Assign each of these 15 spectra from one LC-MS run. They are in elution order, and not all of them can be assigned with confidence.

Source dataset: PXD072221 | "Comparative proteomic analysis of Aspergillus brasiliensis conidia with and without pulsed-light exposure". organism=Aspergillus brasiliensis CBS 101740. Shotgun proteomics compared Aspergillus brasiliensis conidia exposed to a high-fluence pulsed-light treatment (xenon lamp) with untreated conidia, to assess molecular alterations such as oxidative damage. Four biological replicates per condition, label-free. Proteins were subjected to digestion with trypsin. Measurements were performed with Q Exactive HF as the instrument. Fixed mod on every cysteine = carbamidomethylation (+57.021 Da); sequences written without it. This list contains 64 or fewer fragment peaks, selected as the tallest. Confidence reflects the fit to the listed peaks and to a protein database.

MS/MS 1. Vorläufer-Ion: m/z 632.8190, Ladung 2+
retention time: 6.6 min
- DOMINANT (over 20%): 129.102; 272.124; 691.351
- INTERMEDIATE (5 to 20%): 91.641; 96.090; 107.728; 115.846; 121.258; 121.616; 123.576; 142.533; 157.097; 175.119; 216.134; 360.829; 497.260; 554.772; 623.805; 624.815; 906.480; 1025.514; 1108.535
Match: GVDSSKPYQGAR
Chance of being right: 0.90
Peak assignments: 129.102 a2 | 157.097 b2 | 175.119 y1 | 216.134 int SK | 272.124 b3 | 497.260 y9++ | 554.772 y10++ | 691.351 y6 | 906.480 y8 | 1108.535 y10

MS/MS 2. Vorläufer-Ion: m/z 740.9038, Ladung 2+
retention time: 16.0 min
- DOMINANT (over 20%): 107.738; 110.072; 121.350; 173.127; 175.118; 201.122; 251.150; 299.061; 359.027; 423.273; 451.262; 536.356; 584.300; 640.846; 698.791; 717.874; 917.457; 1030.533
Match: SILHIEHYANKR
Chance of being right: 0.90
Peak assignments: 110.072 immonium H | 173.127 a2 | 175.118 y1 | 201.122 b2 | 251.150 int LH | 451.262 b4 | 584.300 y9++ | 640.846 y10++ | 917.457 y7 | 1030.533 y8

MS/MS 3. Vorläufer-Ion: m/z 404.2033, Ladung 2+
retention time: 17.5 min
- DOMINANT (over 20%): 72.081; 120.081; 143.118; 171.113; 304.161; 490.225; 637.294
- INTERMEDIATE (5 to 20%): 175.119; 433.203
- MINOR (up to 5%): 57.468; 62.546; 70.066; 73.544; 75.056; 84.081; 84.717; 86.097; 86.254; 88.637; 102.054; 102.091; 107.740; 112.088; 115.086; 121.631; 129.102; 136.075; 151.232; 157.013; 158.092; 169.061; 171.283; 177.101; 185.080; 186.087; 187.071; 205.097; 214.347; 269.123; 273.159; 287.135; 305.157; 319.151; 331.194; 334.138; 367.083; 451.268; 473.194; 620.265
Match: AVFGEER
Chance of being right: 0.99
Peak assignments: 72.081 immonium V | 102.054 immonium E | 112.088 immonium R-NH3 | 120.081 immonium F | 143.118 a2 | 158.092 y1-NH3 | 169.061 int GE-H2O | 171.113 b2 | 175.119 y1 | 177.101 int FG-CO | 187.071 int GE | 205.097 int FG | 287.135 y2-NH3 | 304.161 y2 | 319.151 y5++ | 334.138 int FGE | 433.203 y3 | 473.194 y4-NH3 | 490.225 y4 | 620.265 y5-NH3 | 637.294 y5

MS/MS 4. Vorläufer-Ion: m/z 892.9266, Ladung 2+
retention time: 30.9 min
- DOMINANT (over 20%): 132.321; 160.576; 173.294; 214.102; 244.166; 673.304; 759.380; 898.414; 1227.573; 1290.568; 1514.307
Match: SFVSHDLTAGPGGEGEPK
Chance of being right: 0.60
Peak assignments: 244.166 y2 | 673.304 b6 | 898.414 y10 | 1227.573 y13

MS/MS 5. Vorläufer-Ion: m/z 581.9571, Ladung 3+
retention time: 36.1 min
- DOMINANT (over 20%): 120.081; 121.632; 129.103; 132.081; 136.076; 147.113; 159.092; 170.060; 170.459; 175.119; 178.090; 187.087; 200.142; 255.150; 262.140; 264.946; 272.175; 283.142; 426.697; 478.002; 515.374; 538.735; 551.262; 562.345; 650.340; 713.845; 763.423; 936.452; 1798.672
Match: WLEEQGHTLVTTSDK
Chance of being right: 0.90
Peak assignments: 129.103 y1-H2O | 147.113 y1 | 159.092 immonium W | 262.140 y2 | 272.175 a2 | 551.262 y5 | 650.340 y6 | 713.845 y13-H2O++ | 763.423 y7

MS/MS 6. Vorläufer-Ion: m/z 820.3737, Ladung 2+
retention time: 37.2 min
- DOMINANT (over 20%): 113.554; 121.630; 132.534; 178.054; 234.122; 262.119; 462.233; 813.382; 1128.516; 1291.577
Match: NFSYTDVHVDGTER
Chance of being right: 0.90
Peak assignments: 234.122 a2 | 262.119 b2 | 462.233 y4 | 813.382 y7 | 1128.516 y10 | 1291.577 y11

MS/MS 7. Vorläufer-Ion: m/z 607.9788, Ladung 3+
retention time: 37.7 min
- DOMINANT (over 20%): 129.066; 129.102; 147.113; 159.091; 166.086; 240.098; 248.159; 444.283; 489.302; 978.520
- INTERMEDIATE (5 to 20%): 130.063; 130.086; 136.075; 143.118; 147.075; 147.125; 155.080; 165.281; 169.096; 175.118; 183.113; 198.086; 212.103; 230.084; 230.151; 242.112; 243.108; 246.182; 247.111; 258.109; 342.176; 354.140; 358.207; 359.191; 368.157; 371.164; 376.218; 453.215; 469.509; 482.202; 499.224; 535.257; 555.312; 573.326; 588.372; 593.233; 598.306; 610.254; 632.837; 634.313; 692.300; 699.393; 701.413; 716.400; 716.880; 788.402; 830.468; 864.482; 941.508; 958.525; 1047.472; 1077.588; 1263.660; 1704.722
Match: VM[Oxidation]SGPAWVNYKEPTVK
Chance of being right: 0.99
Peak assignments: 129.102 y1-H2O | 130.086 y1-NH3 | 136.075 immonium Y | 147.113 y1 | 159.091 immonium W | 183.113 b2-CH4SO | 242.112 int SGP | 246.182 y2 | 247.111 b2 | 444.283 y4 | 555.312 y5-H2O | 573.326 y5 | 701.413 y6 | 788.402 y14++ | 864.482 y7 | 978.520 y8 | 1077.588 y9 | 1263.660 y10

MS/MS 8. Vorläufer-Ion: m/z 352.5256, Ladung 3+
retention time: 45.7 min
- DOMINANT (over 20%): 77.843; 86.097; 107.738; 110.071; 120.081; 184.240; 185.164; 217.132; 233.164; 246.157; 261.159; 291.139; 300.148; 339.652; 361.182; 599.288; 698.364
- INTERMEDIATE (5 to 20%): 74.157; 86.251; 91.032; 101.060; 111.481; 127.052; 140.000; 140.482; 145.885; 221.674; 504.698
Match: FAHVGSVPNK
Chance of being right: 0.75
Peak assignments: 110.071 immonium H | 120.081 immonium F | 261.159 y2 | 300.148 b6++ | 599.288 b6 | 698.364 b7

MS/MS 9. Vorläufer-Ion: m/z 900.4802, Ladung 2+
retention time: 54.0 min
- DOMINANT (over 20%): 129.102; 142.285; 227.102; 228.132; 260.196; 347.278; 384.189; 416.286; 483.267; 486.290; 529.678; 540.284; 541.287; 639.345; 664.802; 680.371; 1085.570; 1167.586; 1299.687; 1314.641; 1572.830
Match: VQTATTLHDSLFPEIK
Chance of being right: 0.90
Peak assignments: 129.102 y1-H2O | 227.102 int PE | 228.132 b2 | 260.196 y2 | 486.290 y4 | 1085.570 y9 | 1167.586 b11 | 1299.687 y11 | 1572.830 y14

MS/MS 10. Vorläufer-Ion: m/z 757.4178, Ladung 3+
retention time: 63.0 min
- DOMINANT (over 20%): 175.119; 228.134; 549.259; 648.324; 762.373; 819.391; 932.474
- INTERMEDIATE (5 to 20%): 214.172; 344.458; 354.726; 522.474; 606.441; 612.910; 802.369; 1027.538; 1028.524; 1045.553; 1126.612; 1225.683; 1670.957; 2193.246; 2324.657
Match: VQVDTQLKDVVILGNVSSEAR
Chance of being right: 0.99
Peak assignments: 175.119 y1 | 228.134 b2 | 549.259 y5 | 648.324 y6 | 762.373 y7 | 802.369 y8-NH3 | 819.391 y8 | 932.474 y9 | 1027.538 b9 | 1028.524 y10-NH3 | 1045.553 y10 | 1126.612 b10 | 1225.683 b11

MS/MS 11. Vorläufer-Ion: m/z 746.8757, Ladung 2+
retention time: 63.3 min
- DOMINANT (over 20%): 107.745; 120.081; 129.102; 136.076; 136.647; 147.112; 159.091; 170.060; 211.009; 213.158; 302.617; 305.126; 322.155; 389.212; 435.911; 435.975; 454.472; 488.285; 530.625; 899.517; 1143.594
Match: WYDEGLQLVAGNK
Chance of being right: 0.90
Peak assignments: 129.102 y1-H2O | 136.076 immonium Y | 147.112 y1 | 159.091 immonium W | 213.158 int LV | 322.155 a2 | 389.212 y4 | 488.285 y5 | 899.517 y9 | 1143.594 y11

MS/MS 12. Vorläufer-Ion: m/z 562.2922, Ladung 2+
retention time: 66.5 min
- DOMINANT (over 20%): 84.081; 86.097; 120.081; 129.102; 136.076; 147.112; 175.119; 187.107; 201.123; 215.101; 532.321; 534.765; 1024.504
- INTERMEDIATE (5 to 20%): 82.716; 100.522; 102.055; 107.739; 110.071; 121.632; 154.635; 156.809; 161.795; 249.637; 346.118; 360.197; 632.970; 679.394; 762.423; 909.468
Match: VDETFPFIR
Chance of being right: 0.99
Peak assignments: 86.097 immonium L/I | 102.055 immonium E | 120.081 immonium F | 175.119 y1 | 187.107 a2 | 215.101 b2 | 532.321 y4 | 679.394 y5 | 762.423 y6-H2O | 909.468 y7 | 1024.504 y8

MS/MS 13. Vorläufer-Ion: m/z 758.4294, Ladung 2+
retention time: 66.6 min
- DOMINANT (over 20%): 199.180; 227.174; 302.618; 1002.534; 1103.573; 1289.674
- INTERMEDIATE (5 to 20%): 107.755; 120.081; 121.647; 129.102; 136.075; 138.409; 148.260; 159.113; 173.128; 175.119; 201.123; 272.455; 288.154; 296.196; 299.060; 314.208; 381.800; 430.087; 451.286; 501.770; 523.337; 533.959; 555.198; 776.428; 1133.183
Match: ILSVTPEGNALVFR
Chance of being right: 0.90
Peak assignments: 120.081 immonium F | 173.128 int LS-CO | 175.119 y1 | 199.180 a2 | 201.123 int LS | 227.174 b2 | 288.154 int SVT | 296.196 b3-H2O | 314.208 b3 | 501.770 y9++ | 776.428 y7 | 1002.534 y9 | 1103.573 y10 | 1289.674 y12

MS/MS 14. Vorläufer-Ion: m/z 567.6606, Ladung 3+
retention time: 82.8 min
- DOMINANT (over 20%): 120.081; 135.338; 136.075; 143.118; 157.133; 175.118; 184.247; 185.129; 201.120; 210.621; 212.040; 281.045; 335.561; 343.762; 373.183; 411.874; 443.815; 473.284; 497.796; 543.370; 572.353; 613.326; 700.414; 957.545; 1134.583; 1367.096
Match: ALAIDFLGSIQVAQVR
Chance of being right: 0.90
Peak assignments: 120.081 immonium F | 157.133 a2 | 175.118 y1 | 185.129 b2 | 473.284 y4 | 572.353 y5 | 700.414 y6 | 957.545 y9

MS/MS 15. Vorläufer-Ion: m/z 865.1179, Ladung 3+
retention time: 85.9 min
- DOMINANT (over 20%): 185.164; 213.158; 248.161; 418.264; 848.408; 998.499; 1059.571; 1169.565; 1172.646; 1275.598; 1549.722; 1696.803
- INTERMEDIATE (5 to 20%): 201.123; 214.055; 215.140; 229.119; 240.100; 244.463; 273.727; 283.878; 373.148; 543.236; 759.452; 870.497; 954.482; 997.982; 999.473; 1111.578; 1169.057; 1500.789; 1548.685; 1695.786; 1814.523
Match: LVSTMAVDYLAEQIGDQELVGLTK
Chance of being right: 0.90
Peak assignments: 185.164 a2 | 201.123 y4-NH3++ | 213.158 b2 | 215.140 int LT | 248.161 y2 | 418.264 y4 | 759.452 y7 | 870.497 y8-NH3 | 1059.571 y10 | 1172.646 y11 | 1500.789 y14